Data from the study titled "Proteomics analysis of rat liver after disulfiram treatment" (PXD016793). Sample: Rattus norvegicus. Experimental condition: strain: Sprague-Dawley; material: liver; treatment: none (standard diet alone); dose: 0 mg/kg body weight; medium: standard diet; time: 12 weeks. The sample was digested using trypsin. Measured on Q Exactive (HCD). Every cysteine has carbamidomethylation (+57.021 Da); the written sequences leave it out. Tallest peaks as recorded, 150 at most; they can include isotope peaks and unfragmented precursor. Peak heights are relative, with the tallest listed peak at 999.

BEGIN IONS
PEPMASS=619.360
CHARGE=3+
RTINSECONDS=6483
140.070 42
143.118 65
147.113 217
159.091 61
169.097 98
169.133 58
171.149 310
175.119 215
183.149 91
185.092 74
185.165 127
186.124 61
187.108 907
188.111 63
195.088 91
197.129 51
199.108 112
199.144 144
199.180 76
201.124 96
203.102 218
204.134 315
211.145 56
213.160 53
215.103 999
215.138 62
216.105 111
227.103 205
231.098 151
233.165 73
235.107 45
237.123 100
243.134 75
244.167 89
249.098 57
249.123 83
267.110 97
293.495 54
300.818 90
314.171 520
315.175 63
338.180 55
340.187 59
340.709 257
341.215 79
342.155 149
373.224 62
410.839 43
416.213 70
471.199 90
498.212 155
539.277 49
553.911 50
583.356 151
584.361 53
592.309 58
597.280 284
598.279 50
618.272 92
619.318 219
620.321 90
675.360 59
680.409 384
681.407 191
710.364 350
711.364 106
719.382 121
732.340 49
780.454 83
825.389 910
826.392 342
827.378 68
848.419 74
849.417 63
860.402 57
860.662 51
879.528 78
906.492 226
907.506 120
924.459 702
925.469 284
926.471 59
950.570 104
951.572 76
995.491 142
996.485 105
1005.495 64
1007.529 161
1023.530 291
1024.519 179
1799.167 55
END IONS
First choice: KLPELAAGVAPEPPLPTR (prob. 90%)
Modifications: none
Molecular formula: C85H142N22O24
Theoretical neutral mass: 1855.0567 Da
Share of listed intensity explained: 13%
Residues the ladder does not order: K1-G8, P11-E12, P14-L15, P16-T17
Fragment matches: 175.119: y1, 373.224: y3, 583.356: y5, 680.409: y6, 340.709: y6^2+, 906.492: y8, 780.454: b8, 879.528: b9, 950.570: b10, 584.361: y5 isotope, 681.407: y6 isotope, 951.572: b10 isotope
Another precursor seems to contribute: DVVVDLVCYR, charge 2, m/z 619.32; its peaks: 215.103: b2, 314.171: b3, 338.180: y2, 498.212: y3, 597.280: y4, 710.364: y5, 825.389: y6, 924.459: y7, 1023.530: y8